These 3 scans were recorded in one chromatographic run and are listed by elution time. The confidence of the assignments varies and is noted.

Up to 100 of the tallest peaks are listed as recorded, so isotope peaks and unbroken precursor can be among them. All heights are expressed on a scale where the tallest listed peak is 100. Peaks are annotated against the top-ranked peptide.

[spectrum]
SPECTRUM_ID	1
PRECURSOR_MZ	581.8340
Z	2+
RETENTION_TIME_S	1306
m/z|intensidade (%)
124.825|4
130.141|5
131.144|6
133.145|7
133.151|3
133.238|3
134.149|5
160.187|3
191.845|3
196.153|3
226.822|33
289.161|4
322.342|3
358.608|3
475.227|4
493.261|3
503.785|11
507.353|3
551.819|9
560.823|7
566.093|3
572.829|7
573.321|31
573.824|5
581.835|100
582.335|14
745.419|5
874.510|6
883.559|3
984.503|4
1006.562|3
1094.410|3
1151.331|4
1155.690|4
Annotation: nothing assigned
Call: none found

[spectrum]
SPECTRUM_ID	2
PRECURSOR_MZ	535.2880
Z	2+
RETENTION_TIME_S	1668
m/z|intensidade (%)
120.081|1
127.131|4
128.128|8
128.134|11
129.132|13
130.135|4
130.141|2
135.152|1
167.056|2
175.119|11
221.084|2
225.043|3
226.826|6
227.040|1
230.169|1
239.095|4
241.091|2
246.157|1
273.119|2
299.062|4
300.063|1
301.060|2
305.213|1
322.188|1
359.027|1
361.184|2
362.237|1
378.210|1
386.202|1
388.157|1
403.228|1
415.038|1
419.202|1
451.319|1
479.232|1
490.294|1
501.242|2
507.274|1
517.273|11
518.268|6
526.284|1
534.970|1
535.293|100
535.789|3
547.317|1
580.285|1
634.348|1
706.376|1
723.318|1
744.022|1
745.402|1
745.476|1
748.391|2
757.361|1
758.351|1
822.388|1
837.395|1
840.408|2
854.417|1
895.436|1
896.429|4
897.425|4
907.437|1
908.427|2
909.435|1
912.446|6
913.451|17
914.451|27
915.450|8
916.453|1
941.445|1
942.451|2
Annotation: 120.08 = imm(F); 127.13 = tag reporter; 128.13 = tag reporter; 128.13 = tag reporter; 129.13 = tag reporter; 130.14 = tag reporter; 130.14 = tag reporter; 135.15 = tag reporter; 175.12 = y1; 305.21 = tag ion; 322.19 = y2; 362.24 = b1; 419.20 = y3-NH3; 490.29 = b2; 526.28 = prec-H2O²⁺; 535.29 = prec²⁺; 547.32 = b3; 580.29 = y5; 634.35 = b4; 748.39 = b5
Call: [TMTpro]-GQGSNFR
Match confidence: 85%
Elemental formula: C39[13C]7H73N13[15N]2O14
Error: -2.1 ppm

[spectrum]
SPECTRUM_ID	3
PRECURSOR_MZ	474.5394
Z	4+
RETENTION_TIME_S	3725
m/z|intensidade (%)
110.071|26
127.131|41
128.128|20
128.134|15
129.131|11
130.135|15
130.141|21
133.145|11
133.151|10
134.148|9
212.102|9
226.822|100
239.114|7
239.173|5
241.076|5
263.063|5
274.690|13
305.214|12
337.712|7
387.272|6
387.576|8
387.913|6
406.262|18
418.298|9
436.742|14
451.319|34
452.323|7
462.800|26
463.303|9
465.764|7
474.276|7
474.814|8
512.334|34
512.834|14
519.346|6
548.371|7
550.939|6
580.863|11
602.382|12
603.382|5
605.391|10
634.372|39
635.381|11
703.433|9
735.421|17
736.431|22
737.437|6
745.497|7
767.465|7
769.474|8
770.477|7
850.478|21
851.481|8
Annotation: 110.07 = imm(H); 127.13 = tag reporter; 128.13 = tag reporter; 128.13 = tag reporter; 129.13 = tag reporter; 130.14 = tag reporter; 130.14 = tag reporter; 133.15 = tag reporter; 133.15 = tag reporter; 134.15 = tag reporter; 239.11 = internal-TH; 305.21 = tag ion; 387.58 = y7³⁺; 387.91 = y7³⁺ isotope; 406.26 = b1; 436.74 = b5²⁺; 451.32 = y1; 452.32 = y1 isotope; 462.80 = y5²⁺; 463.30 = y5²⁺ isotope; 512.33 = y6²⁺; 512.83 = y6²⁺ isotope; 519.35 = b2; 580.86 = y7²⁺; 634.37 = b3; 635.38 = b3 isotope; 735.42 = b4; 736.43 = y10-H2O²⁺
Call: [TMTpro]-TIDTHVFGLRK[TMTpro]
Match confidence: 98%
Elemental formula: C74[13C]14H145N19[15N]4O22
Error: -0.0 ppm

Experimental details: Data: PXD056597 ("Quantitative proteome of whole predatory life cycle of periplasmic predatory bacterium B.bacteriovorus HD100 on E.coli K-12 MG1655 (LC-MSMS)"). The sample was taken from Bdellovibrio bacteriovorus HD100. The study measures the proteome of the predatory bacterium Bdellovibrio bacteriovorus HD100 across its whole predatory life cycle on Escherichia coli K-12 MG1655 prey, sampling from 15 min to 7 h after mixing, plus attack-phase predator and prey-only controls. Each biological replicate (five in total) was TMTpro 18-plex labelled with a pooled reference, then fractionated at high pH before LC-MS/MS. The sample: strain: HD100 and K-12 MG1655; material: cell pellet; genotype: wild type; medium: Ca/HEPES buffer. Enzyme used for proteolysis: trypsin. MS instrument: Orbitrap Fusion Lumos.